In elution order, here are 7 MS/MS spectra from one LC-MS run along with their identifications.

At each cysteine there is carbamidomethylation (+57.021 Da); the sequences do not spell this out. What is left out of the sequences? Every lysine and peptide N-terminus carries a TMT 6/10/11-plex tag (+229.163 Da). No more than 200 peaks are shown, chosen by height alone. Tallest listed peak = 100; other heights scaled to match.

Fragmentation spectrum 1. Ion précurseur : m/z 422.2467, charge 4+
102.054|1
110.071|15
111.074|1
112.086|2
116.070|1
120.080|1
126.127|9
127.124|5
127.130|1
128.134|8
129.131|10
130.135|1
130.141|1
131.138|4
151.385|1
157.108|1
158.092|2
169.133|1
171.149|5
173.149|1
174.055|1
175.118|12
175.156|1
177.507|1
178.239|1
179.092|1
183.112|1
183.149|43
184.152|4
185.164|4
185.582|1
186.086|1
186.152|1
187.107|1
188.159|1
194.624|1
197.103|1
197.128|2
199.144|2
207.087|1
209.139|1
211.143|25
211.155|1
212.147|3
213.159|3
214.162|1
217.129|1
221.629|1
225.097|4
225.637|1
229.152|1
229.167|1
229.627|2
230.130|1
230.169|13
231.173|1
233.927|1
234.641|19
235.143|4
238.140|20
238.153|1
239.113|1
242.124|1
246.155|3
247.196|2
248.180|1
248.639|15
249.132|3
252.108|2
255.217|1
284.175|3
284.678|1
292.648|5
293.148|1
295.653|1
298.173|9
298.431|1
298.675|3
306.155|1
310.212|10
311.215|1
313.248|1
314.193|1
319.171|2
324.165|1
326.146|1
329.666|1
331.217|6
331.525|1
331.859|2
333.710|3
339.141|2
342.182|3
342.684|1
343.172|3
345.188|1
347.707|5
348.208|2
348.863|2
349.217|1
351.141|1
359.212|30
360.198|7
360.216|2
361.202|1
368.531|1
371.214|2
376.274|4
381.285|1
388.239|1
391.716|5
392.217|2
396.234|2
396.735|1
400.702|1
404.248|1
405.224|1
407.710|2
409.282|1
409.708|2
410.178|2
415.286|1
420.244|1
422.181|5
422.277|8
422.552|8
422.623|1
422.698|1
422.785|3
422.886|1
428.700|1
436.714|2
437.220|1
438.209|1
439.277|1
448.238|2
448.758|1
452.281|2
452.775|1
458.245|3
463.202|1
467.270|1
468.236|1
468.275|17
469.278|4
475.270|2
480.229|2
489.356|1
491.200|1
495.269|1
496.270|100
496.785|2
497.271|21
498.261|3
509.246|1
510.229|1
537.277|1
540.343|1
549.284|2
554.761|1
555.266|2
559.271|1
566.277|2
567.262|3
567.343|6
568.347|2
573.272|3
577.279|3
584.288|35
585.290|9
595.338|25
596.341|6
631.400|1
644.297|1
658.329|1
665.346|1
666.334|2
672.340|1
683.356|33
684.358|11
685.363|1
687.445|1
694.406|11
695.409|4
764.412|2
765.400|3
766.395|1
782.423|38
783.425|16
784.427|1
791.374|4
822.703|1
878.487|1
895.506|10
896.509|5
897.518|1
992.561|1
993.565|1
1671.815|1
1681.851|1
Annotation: 175.118 = y1 +R; 246.155 = y2 +A; 360.198 = y3 +N; 249.132 = y4++ +H; 584.288 = y5 +S; 292.648 = y5++; 683.356 = y6 +V; 342.182 = y6++; 782.423 = y7 +V; 391.716 = y7++; 895.506 = y8 +I; 992.561 = y9 +P; 496.785 = y9++; 331.525 = y9+++; 298.431 = y11++++ +VV; 359.212 = b1 +E; 496.270 = b2 +H; 248.639 = b2++; 595.338 = b3 +V; 298.173 = b3++; 694.406 = b4 +V; 347.707 = b4++; 396.234 = b5++ +P; 452.775 = b6++ +I; 157.108 = y1-H2O; 158.092 = y1-NH3; 343.172 = y3-NH3; 480.229 = y4-NH3; 566.277 = y5-H2O; 567.262 = y5-NH3; 665.346 = y6-H2O; 666.334 = y6-NH3; 764.412 = y7-H2O; 765.400 = y7-NH3; 878.487 = y8-NH3; 331.217 = a1; 468.275 = a2; 567.343 = a3; 169.133 = int(VP-CO); 171.149 = int(VV-CO); 183.149 = int(PI-CO); 185.164 = int(IV-CO); 186.086 = int(NA); 187.107 = int(VS); 197.103 = int(SH-CO); 197.128 = int(VP); 199.144 = int(VV); 207.087 = int(SH-H2O); 211.143 = int(PI); 213.159 = int(IV); 225.097 = int(SH); 252.108 = int(HN); 306.155 = int(VSH-H2O); 310.212 = int(VPI); 324.165 = int(VSH); 339.141 = int(SHN); 409.282 = int(VVPI); 410.178 = int(SHNA); 438.209 = int(VSHN); 102.054 = imm. E; 110.071 = imm. H; 112.086 = imm. R-NH3; 230.169 = tag ion; 126.127 = tag reporter; 127.124 = tag reporter; 127.130 = tag reporter; 128.134 = tag reporter; 129.131 = tag reporter; 130.135 = tag reporter; 130.141 = tag reporter; 131.138 = tag reporter; 111.074 = imm. H isotope; 184.152 = int(PI-CO) isotope; 212.147 = int(PI) isotope; 214.162 = int(IV) isotope; 231.173 = tag ion isotope; 293.148 = y5++ isotope; 298.675 = b3++ isotope; 311.215 = int(VPI) isotope; 331.859 = y9+++ isotope; 342.684 = y6++ isotope; 348.208 = b4++ isotope; 360.216 = b1 isotope; 361.202 = y3 isotope; 392.217 = y7++ isotope; 396.735 = b5++ isotope; 469.278 = a2 isotope; 497.271 = b2 isotope; 568.347 = a3 isotope; 585.290 = y5 isotope; 596.341 = b3 isotope; 684.358 = y6 isotope; 685.363 = y6 2nd isotope; 695.409 = b4 isotope; 766.395 = y7-NH3 isotope; 783.425 = y7 isotope; 784.427 = y7 2nd isotope; 896.509 = y8 isotope; 897.518 = y8 2nd isotope; 993.565 = y9 isotope
Interpretation: EHVVPIVVSHNAR
Match probability: 0.99
Elemental formula: C72[13C]4H125N22[15N]O20 | Matched intensity: 80% | Bond coverage: 12 of 12 | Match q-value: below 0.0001

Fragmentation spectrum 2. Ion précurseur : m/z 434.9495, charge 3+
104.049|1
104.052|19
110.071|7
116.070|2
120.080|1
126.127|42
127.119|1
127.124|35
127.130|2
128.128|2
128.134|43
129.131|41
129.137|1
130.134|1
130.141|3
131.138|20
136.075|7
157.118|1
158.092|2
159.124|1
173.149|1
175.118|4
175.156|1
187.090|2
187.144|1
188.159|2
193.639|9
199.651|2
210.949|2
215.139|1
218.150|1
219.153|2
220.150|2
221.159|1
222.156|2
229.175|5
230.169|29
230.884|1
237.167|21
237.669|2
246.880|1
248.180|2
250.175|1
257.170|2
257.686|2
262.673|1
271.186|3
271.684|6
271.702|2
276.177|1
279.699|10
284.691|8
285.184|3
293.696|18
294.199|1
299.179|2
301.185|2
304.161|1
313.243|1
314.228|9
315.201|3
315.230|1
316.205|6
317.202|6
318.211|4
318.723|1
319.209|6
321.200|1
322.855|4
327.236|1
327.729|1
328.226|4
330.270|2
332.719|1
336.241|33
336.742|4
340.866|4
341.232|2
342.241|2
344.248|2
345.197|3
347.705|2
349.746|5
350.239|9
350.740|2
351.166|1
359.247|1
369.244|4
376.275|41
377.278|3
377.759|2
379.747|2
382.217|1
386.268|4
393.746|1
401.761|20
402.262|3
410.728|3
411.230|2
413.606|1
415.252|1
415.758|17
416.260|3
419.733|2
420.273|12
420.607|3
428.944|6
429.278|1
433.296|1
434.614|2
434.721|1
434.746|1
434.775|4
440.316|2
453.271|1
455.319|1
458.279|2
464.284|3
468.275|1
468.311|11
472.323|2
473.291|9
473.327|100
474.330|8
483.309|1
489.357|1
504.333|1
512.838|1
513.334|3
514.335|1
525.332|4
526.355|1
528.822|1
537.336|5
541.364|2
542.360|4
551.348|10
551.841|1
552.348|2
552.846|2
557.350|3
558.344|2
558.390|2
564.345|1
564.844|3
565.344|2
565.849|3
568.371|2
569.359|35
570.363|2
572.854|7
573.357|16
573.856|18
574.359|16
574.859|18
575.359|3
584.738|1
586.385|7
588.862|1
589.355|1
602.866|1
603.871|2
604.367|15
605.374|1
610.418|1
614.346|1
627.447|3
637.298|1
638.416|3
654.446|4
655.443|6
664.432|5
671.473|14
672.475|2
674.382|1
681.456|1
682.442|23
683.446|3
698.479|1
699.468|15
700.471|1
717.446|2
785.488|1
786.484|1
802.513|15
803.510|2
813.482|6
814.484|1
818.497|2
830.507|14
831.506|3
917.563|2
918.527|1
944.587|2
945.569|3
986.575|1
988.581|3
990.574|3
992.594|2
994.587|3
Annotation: 376.275 = y1 +K; 473.327 = y2 +P; 237.167 = y2++; 604.367 = y3 +M; 717.446 = y4 +I; 818.497 = y5 +T; 917.563 = y6 +V; 386.268 = b1 +R; 193.639 = b1++; 586.385 = b3 +VT; 293.696 = b3++; 699.468 = b4 +I; 350.239 = b4++; 830.507 = b5 +M; 415.758 = b5++; 464.284 = b6++ +P; 359.247 = y1-NH3; 455.319 = y2-H2O; 468.311 = b2-NH3; 568.371 = b3-H2O; 569.359 = b3-NH3; 284.691 = b3-H2O++; 285.184 = b3-NH3++; 681.456 = b4-H2O; 682.442 = b4-NH3; 341.232 = b4-H2O++; 813.482 = b5-NH3; 558.390 = a3; 671.473 = a4; 802.513 = a5; 428.944 = p-H2O+++; 187.144 = int(TI-CO); 215.139 = int(TI); 104.052 = imm. M; 230.169 = tag ion; 126.127 = tag reporter; 127.119 = tag reporter; 127.124 = tag reporter; 127.130 = tag reporter; 128.128 = tag reporter; 128.134 = tag reporter; 129.131 = tag reporter; 129.137 = tag reporter; 130.134 = tag reporter; 130.141 = tag reporter; 131.138 = tag reporter; 237.669 = y2++ isotope; 294.199 = b3++ isotope; 350.740 = b4++ isotope; 377.278 = y1 isotope; 416.260 = b5++ isotope; 429.278 = p-H2O+++ isotope; 474.330 = y2 isotope; 570.363 = b3-NH3 isotope; 605.374 = y3 isotope; 672.475 = a4 isotope; 683.446 = b4-NH3 isotope; 700.471 = b4 isotope; 803.510 = a5 isotope; 814.484 = b5-NH3 isotope; 831.506 = b5 isotope
Interpretation: RVTIMPK
Match probability: 0.85
Not ruled out: something unlisted [0.15]
Elemental formula: C53[13C]8H109N13[15N]2O13S | Matched intensity: 60% | Bond coverage: 6 of 6

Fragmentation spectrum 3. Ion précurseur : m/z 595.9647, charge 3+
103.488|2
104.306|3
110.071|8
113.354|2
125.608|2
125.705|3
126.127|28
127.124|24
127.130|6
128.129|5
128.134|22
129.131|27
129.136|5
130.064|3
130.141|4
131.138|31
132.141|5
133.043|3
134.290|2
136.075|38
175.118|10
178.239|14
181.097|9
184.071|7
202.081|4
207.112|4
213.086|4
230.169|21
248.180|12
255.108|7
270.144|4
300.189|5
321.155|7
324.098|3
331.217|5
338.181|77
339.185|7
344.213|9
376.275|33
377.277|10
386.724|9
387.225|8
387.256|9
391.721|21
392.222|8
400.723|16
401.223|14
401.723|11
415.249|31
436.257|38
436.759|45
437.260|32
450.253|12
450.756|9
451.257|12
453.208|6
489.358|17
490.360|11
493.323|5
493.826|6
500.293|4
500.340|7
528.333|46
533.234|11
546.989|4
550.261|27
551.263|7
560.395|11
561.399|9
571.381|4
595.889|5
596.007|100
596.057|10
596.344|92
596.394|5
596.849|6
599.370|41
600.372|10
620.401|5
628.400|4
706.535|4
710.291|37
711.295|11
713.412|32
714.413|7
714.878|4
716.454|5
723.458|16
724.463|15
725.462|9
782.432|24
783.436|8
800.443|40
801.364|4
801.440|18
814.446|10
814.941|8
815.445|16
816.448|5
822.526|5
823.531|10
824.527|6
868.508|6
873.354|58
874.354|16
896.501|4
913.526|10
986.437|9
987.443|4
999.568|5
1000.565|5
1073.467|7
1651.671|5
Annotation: 175.118 = y1 +R; 338.181 = y2 +Y; 453.208 = y3 +D; 550.261 = y4 +P; 710.291 = y5 +C; 873.354 = y6 +Y; 986.437 = y7 +L; 1073.467 = y8 +S; 344.213 = b1 +N; 415.249 = b2 +A; 528.333 = b3 +L; 599.370 = b4 +A; 713.412 = b5 +N; 800.443 = b6 +S; 913.526 = b7 +L; 321.155 = y2-NH3; 533.234 = y4-NH3; 782.432 = b6-H2O; 896.501 = b7-NH3; 387.256 = a2; 500.340 = a3; 571.381 = a4; 184.071 = int(NS-H2O); 202.081 = int(NS); 213.086 = int(PD); 324.098 = int(YC); 133.043 = imm. C(cam); 136.075 = imm. Y; 230.169 = tag ion; 126.127 = tag reporter; 127.124 = tag reporter; 127.130 = tag reporter; 128.129 = tag reporter; 128.134 = tag reporter; 129.131 = tag reporter; 129.136 = tag reporter; 130.141 = tag reporter; 131.138 = tag reporter; 132.141 = tag reporter isotope; 339.185 = y2 isotope; 551.263 = y4 isotope; 600.372 = b4 isotope; 711.295 = y5 isotope; 714.413 = b5 isotope; 783.436 = b6-H2O isotope; 801.440 = b6 isotope; 874.354 = y6 isotope; 987.443 = y7 isotope
Interpretation: NALANSLYCPDYR
Match probability: 0.99
Elemental formula: C75[13C]4H121N20[15N]O24S | Matched intensity: 51% | Bond coverage: 12 of 12 | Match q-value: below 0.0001

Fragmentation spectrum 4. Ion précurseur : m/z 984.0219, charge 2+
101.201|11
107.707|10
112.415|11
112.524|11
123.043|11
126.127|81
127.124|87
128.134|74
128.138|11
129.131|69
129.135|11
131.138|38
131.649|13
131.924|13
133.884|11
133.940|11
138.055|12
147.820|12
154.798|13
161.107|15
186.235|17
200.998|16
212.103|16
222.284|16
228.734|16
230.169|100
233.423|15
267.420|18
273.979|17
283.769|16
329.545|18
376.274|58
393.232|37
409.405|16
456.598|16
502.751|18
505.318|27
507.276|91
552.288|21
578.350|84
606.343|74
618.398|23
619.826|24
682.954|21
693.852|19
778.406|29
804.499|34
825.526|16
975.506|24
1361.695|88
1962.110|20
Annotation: 376.274 = y1 +K; 505.318 = y2 +E; 618.398 = y3 +L; 804.499 = y5 +SV; 1361.695 = y10; 393.232 = b1 +Y; 507.276 = b2 +N; 606.343 = b3 +V; 578.350 = a3; 975.506 = p-NH3++; 230.169 = tag ion; 126.127 = tag reporter; 127.124 = tag reporter; 128.134 = tag reporter; 128.138 = tag reporter; 129.131 = tag reporter; 129.135 = tag reporter; 131.138 = tag reporter
Interpretation: YNVPTDEDSVLEK
Match probability: 0.99
Elemental formula: C81[13C]8H141N17[15N]2O30 | Matched intensity: 66% | Bond coverage: 7 of 12 | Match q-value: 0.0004

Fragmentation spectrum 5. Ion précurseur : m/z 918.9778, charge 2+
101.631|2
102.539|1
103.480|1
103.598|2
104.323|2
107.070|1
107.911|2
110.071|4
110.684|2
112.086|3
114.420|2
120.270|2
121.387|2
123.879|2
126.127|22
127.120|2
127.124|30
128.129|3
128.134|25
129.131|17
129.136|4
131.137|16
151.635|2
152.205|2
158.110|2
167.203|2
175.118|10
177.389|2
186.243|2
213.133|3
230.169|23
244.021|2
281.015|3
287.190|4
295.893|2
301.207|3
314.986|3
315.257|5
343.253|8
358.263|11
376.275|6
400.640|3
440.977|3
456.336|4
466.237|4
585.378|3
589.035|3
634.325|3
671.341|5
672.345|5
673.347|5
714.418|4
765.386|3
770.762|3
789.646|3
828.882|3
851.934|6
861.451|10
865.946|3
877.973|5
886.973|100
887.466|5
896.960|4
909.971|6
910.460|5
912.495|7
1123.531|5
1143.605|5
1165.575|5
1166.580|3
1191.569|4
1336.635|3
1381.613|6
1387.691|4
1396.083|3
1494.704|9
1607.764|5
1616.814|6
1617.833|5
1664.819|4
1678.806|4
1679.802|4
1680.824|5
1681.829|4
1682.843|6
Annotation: 175.118 = y1 +R; 466.237 = y3 +YQ; 765.386 = y6 +AVE; 1123.531 = y9 +TQE; 1381.613 = y11 +EE; 1494.704 = y12 +L; 343.253 = b1 +I; 456.336 = b2 +L; 585.378 = b3 +E; 714.418 = b4 +E; 1143.605 = b8; 315.257 = a1; 909.971 = p-H2O++; 910.460 = p-NH3++; 112.086 = imm. R-NH3; 230.169 = tag ion; 126.127 = tag reporter; 127.120 = tag reporter; 127.124 = tag reporter; 128.129 = tag reporter; 128.134 = tag reporter; 129.131 = tag reporter; 129.136 = tag reporter; 131.137 = tag reporter
Interpretation: ILEETQEAVEYQR
Match probability: 0.99
Elemental formula: C77[13C]4H130N19[15N]O28 | Matched intensity: 41% | Bond coverage: 8 of 12 | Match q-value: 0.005

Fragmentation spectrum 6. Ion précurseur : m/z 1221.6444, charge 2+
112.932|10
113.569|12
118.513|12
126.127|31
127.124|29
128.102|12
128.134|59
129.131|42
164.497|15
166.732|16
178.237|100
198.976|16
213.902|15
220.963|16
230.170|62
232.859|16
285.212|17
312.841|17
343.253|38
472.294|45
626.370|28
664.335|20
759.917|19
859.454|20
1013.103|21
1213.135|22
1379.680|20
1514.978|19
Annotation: 626.370 = y3 +SYK; 343.253 = b1 +L; 472.294 = b2 +E; 859.454 = b5 +ICN; 1213.135 = p-NH3++; 230.170 = tag ion; 126.127 = tag reporter; 127.124 = tag reporter; 128.134 = tag reporter; 129.131 = tag reporter
Interpretation: LEICNLTPDTLTSESYK
Match probability: 0.90
Elemental formula: C101[13C]8H178N22[15N]2O36S | Matched intensity: 50% | Bond coverage: 4 of 16 | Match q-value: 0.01

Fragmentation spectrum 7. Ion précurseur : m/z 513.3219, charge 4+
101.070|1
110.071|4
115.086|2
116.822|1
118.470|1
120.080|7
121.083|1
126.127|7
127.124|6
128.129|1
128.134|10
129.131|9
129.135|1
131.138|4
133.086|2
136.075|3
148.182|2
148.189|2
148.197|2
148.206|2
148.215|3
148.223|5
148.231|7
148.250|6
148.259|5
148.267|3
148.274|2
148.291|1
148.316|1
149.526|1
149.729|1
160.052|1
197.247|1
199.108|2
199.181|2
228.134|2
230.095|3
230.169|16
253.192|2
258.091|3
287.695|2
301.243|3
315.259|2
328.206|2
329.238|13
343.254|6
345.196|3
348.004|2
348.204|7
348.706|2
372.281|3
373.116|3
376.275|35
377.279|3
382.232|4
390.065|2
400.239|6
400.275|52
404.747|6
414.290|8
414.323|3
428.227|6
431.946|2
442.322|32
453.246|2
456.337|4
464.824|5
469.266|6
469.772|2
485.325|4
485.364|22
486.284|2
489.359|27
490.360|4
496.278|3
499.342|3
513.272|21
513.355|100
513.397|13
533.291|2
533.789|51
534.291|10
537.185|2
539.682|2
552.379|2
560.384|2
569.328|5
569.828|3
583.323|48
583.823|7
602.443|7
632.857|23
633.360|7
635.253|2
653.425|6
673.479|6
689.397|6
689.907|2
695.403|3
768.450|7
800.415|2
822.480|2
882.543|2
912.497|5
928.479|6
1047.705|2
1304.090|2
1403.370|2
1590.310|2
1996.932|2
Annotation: 376.275 = y1 +K; 489.359 = y2 +L; 602.443 = y3 +L; 673.479 = y4 +A; 414.290 = b2 +AL; 695.403 = b5 +SGH; 348.204 = b5++; 404.747 = b6++ +L; 469.266 = b7++ +E; 533.789 = b8++ +E; 583.323 = b9++ +V; 632.857 = b10++ +V; 689.397 = b11++ +L; 110.071 = imm. H; 230.169 = tag ion; 126.127 = tag reporter; 127.124 = tag reporter; 128.129 = tag reporter; 128.134 = tag reporter; 129.131 = tag reporter; 129.135 = tag reporter; 131.138 = tag reporter; 348.706 = b5++ isotope; 377.279 = y1 isotope; 469.772 = b7++ isotope; 490.360 = y2 isotope; 534.291 = b8++ isotope; 583.823 = b9++ isotope; 633.360 = b10++ isotope; 689.907 = b11++ isotope
Interpretation: ALSGHLEEVVLALLK
Match probability: 0.98
Elemental formula: C89[13C]8H166N20[15N]2O25 | Matched intensity: 41% | Bond coverage: 11 of 14 | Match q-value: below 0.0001

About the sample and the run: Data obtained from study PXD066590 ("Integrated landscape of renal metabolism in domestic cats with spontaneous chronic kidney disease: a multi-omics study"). Taxonomy: Felis catus. Digestion enzyme: trypsin. Tandem mass spectra were obtained on Orbitrap Fusion Lumos.